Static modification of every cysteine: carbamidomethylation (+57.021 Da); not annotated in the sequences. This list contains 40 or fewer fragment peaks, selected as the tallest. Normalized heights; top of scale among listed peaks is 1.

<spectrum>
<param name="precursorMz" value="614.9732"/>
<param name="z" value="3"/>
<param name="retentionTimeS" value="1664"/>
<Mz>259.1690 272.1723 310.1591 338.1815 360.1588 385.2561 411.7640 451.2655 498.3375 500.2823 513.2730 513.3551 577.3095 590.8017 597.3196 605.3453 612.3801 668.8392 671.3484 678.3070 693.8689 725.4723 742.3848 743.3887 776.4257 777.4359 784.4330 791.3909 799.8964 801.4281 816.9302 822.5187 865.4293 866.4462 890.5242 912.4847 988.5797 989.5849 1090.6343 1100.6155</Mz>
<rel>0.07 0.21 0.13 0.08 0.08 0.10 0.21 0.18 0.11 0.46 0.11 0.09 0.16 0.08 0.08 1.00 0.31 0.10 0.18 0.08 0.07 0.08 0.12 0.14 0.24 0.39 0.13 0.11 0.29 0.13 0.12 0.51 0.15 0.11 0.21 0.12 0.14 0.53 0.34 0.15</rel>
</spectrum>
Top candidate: LMDFGVMHQLGTPSPGR
Confidence: strong, 95%
Mods: none; Chemical formula: C80H127N23O23S2; Mass error: +3.3 ppm; Bonds covered: 8 of 16; Measured neutral mass: 1841.898 Da; Order not fixed by the main ion series: L1-M2, G5-V6, M7-H8, G11-T12, P13-R17
Peaks accounted for:
mz,ion
513.27,y5
671.35,y7
784.43,y8
912.48,y9
590.80,y11^2+
668.84,y13^2+
742.38,y14^2+
799.90,y15^2+
360.16,b3
791.39,y15-17^2+
Likely also present: MKCPMNEEPLNLIPR, charge 3, m/z 614.64; its peaks: y2 272.17, y3 385.26, y4 498.34, y5 612.38, y6 725.47, y7 822.52

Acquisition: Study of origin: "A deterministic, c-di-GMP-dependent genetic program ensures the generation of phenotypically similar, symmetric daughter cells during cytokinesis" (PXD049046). The analysed material came from Myxococcus xanthus. Sample details: material: cells; treatment: biotin 100 µM and cephalexin 35 µg/ml; time: 4 h; medium: 1% CTT liquid medium; extract: streptavidin enrichment of biotinylated proteins, on-bead tryptic digest. Cleaved with trypsin. Run on Orbitrap Exploris 480, fragmented with HCD.